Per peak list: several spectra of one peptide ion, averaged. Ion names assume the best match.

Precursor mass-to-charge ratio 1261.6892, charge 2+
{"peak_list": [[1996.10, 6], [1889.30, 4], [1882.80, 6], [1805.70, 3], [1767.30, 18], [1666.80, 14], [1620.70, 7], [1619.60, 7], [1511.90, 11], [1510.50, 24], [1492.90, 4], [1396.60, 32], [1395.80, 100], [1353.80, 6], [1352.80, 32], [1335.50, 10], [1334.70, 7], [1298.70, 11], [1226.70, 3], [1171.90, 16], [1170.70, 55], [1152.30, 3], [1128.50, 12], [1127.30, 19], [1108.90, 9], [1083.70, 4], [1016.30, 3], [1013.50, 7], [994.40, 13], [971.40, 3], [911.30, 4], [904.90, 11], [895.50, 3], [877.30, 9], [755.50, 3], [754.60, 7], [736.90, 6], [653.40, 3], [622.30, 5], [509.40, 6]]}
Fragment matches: y15 = 1395.80, y12 = 1170.70, b15 = 1352.80, y16 = 1510.50, b12 = 1127.30, y18 = 1666.80, b11-H2O = 994.40, b12 iso1 = 1128.50, y14 = 1298.70, b18 iso1 = 1620.70, b18 = 1619.60, b15-H2O = 1334.70, b15 iso1 = 1353.80, y21 = 1996.10, b6-H2O = 509.40, y20 = 1882.80, b7-H2O = 622.30, y23++ = 1083.70, y16-H2O = 1492.90, b20 = 1805.70, b10-H2O = 895.50
Likeliest peptide: GVTVGILDTGVDPGAPGLSVTTTGLPK
Reliability: strong
Monoisotopic mass: 2521.3639 Da; Species: Schizosaccharomyces pombe; Order not fixed by the main ion series: G1-V4, G5-I6, D8-T9, G10-V11, G14-A15, P16-L18, S19-V20, T21-K27

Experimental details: organism=Schizosaccharomyces pombe. Note that fragmentation was by CID. MS2 resolution: low (0.5 m/z tolerance).